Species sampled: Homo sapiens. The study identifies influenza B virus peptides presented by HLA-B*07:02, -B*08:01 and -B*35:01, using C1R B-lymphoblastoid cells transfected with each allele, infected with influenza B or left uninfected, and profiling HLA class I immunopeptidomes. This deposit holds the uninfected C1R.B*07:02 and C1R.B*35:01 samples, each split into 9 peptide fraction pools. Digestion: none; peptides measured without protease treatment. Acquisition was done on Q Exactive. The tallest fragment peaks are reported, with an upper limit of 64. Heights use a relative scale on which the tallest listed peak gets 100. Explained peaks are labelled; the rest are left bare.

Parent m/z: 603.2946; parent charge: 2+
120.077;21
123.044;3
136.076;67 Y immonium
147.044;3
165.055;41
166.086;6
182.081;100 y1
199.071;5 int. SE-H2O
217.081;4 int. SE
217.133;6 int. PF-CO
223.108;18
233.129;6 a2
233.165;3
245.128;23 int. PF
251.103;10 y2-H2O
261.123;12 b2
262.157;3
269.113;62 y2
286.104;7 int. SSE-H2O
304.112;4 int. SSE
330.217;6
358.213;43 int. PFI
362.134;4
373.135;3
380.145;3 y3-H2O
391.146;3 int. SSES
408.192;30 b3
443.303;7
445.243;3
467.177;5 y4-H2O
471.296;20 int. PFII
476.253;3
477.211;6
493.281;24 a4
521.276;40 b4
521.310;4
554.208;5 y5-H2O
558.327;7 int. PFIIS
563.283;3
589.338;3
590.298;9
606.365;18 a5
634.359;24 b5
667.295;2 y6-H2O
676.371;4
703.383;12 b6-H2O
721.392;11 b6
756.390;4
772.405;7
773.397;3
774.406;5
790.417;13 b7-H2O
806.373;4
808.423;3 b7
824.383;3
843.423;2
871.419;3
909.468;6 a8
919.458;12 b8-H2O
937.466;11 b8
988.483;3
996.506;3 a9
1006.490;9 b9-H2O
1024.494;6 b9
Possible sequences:
* YPFIISSESY, near certain
Theoretical neutral mass: 1204.5652 Da; Precursor mass error: +7.8 ppm; Bonds covered: 8 of 9; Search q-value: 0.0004; From protein: DNA-dependent protein kinase catalytic subunit (PRKDC, P78527); Position in protein: 3531-3540; Taxon: Homo sapiens